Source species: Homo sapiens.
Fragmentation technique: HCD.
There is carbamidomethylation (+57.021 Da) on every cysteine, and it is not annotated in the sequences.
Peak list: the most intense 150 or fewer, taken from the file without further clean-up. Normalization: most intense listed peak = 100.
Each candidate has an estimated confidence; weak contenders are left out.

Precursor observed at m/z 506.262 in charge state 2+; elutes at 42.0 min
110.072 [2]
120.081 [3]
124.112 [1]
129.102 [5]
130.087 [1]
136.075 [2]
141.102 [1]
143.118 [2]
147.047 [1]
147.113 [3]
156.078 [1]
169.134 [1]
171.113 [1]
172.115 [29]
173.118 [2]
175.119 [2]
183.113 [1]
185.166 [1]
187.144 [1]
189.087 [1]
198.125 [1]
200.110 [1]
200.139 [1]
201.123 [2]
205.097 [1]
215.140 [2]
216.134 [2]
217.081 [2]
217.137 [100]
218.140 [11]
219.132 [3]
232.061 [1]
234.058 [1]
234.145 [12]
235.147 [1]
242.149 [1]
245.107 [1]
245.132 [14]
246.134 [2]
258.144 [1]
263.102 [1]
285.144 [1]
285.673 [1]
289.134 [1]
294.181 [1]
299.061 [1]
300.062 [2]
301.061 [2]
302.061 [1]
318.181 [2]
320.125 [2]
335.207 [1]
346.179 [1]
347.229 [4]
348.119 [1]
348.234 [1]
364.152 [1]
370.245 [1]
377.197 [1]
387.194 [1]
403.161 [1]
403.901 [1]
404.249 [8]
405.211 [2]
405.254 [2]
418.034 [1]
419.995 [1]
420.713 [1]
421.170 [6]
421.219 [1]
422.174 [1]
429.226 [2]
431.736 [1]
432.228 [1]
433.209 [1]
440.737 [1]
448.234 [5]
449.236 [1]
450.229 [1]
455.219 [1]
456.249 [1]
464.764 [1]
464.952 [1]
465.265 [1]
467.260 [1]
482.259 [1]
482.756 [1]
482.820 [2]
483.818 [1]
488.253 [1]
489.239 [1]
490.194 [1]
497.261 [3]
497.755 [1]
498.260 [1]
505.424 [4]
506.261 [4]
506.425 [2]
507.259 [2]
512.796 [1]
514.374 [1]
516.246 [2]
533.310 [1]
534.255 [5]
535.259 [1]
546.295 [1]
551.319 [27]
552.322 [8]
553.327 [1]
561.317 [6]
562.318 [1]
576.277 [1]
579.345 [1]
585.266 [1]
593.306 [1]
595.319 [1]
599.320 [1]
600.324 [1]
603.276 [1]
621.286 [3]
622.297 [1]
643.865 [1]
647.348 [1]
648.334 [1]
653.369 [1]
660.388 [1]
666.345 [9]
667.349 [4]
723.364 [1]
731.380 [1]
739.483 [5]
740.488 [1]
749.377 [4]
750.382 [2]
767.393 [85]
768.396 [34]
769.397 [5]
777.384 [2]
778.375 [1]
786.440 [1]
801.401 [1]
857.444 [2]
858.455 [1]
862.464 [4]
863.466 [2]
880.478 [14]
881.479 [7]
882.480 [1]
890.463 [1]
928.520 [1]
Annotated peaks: imm F (120.081) | y1-H2O (129.102) | y1-NH3 (130.087) | int. GL-CO (143.118) | y1 (147.113) | int. GL (171.113) | int. LS-H2O (183.113) | int. IT-CO (187.144) | int. TD-CO (189.087) | int. LS (201.123) | int. FG (205.097) | int. IT (215.140) | y2-H2O (216.134) | int. TD (217.081) | a2 (217.137) | a2 13C (218.140) | y2 (234.145) | y2 13C (235.147) | b2 (245.132) | b2 13C (246.134) | int. GLS (258.144) | int. DF (263.102) | a3 (318.181) | int. DFG (320.125) | b3 (346.179) | y3 (347.229) | y3 13C (348.234) | int. TDF (364.152) | y4 (404.249) | int. FGLS (405.211) | y4 13C (405.254) | int. TDFG (421.170) | int. TDFG 13C (422.174) | y8-H2O^2 (431.736) | y8-NH3^2 (432.228) | int. DFGL (433.209) | y8^2 (440.737) | precursor-H2O^2 (497.261) | precursor^2 (506.261) | y5-H2O (533.310) | y5 (551.319) | y5 13C (552.322) | y5 13C2 (553.327) | y6-H2O (648.334) | y6 (666.345) | y6 13C (667.349) | y7-H2O (749.377) | a7 (750.382) | y7 (767.393) | y7 13C (768.396) | y7 13C2 (769.397) | b7 (778.375) | y8-H2O (862.464) | y8-H2O 13C (863.466) | y8 (880.478) | y8 13C (881.479) | y8 13C2 (882.480)
Peptide call: MITDFGLSK, high, 99%
Modified residues: none
Chemical formula: C45H74N10O14S
Share of listed intensity explained: 76%
Bond coverage: 8 of 8
Species: Homo sapiens
Measured neutral mass: 1010.509 Da
Order not shown by the fragments: none